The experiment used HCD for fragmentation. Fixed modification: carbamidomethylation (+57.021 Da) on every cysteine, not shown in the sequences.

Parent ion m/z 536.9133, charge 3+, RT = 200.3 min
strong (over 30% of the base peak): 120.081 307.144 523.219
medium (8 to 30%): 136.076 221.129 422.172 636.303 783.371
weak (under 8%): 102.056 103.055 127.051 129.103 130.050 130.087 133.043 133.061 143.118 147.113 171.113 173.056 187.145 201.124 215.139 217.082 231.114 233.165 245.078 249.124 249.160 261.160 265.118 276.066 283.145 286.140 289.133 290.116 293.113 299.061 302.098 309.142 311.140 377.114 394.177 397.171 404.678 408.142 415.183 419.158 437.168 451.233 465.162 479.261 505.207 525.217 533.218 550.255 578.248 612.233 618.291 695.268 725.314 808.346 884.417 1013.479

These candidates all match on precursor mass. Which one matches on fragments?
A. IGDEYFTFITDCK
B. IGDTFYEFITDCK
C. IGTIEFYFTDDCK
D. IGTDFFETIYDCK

IGDEYFTFITDCK, option A. The b and y ions that match come to 12 for A, 8 for B, 4 for C and 4 for D.

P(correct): 99%
Marked peaks:
imm(F)	120.081
y4	523.219
y2	307.144
y5	636.303
imm(Y)	136.076
y3	422.172
y6	783.371
internal FT-CO	221.129
y1	147.113
internal FI-CO	233.165
imm(C(cam))	133.043
internal GDE	302.098
y1-H2O	129.103
internal FT	249.124
internal GDEY	465.162
b5	578.248
internal GD	173.056
internal EY	293.113
imm(E)	102.056
y7	884.417
internal FI	261.160
a5	550.255
b3	286.140
y2-H2O	289.133
y1-NH3	130.087
b7-H2O	808.346
b4	415.183
internal DE	245.078
b2	171.113
y4-H2O	505.207
internal IT	215.139
internal EY-CO	265.118
y2-NH3	290.116
internal TD	217.082
internal TDC	377.114
y5-H2O	618.291
internal DEY	408.142
y8-H2O	1013.479
a2	143.118
internal FT-H2O	231.114
internal DC	276.066
internal YF	311.140
b4-H2O	397.171
internal IT-CO	187.145
b6	725.314
internal YF-CO	283.145